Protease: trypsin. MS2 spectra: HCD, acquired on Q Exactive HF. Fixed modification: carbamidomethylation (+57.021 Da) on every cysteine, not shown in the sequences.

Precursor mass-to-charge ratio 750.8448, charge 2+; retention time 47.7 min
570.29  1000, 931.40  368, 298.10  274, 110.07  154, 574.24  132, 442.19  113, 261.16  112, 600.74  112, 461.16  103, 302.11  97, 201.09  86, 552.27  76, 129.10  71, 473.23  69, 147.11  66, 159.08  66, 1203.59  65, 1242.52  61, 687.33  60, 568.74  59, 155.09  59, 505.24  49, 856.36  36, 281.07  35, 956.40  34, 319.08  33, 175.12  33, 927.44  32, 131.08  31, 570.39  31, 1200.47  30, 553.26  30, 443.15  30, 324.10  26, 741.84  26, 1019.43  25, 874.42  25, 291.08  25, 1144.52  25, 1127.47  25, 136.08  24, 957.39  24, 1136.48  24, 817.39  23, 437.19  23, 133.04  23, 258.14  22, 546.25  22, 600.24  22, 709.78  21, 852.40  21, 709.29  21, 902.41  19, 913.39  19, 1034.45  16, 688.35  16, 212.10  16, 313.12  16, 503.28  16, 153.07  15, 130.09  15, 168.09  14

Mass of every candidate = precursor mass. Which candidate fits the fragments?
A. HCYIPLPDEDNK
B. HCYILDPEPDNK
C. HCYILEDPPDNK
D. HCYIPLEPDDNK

Option C. Looking at matched b and y ions, we get 7 for A, 9 for B, 11 for C and 7 for D.

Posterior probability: 99%
Labelled peaks:
- 147.11: y1
- 261.16: y2
- 473.23: y4
- 570.29: y5
- 927.44: y8
- 1203.59: y10
- 298.10: b2
- 461.16: b3
- 574.24: b4
- 687.33: b5
- 931.40: b7
- 129.10: y1-H2O
- 130.09: y1-NH3
- 552.27: y5-H2O
- 553.26: y5-NH3
- 443.15: b3-H2O
- 913.39: b7-H2O
- 546.25: a4
- 741.84: parent-H2O 2+
- 324.10: int(CY)
- 437.19: int(CYI)
- 110.07: immonium H
- 133.04: immonium C(cam)
- 136.08: immonium Y